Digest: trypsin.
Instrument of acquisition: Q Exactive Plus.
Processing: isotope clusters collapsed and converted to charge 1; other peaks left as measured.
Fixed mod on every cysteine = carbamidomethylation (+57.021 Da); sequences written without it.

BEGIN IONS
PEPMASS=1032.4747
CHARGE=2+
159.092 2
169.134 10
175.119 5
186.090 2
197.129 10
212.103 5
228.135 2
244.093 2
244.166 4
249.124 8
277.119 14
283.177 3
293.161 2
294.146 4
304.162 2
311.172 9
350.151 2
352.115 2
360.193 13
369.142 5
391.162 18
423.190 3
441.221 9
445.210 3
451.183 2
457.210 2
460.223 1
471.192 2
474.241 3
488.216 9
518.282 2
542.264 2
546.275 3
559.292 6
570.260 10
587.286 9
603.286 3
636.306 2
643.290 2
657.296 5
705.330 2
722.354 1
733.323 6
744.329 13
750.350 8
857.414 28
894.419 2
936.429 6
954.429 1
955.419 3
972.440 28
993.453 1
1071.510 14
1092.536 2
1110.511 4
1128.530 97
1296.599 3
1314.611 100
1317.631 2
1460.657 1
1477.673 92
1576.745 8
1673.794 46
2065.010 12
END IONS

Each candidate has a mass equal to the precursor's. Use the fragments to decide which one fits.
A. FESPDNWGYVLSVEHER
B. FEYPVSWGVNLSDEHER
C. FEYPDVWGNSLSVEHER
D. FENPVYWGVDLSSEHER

D, peptide FENPVYWGVDLSSEHER. Totals of matched b and y ions: 6 for A, 7 for B, 6 for C and 22 for D.

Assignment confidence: high, 99%
Ion assignments:
1314.611: y11
1128.530: y10
1477.673: y12
1673.794: y14
857.414: y7
972.440: y8
391.162: b3
277.119: b2
1071.510: y9
744.329: y6
360.193: PVY internal
197.129: PV internal
169.134: PV-CO internal
570.260: y4
488.216: b4
311.172: NPV internal
587.286: b5
441.221: y3
1576.745: y13
750.350: b6
249.124: a2
559.292: a5
936.429: b7
733.323: b6-NH3
175.119: y1
657.296: y5
212.103: NP internal
1110.511: y10-H2O
1296.599: y11-H2O
955.419: y8-NH3
546.275: PVYW internal
159.092: Imm-W
304.162: y2
471.192: b4-NH3
350.151: YW internal
894.419: y15++
244.093: EN internal
460.223: a4
1460.657: y12-NH3
722.354: a6
993.453: b8
954.429: y8-H2O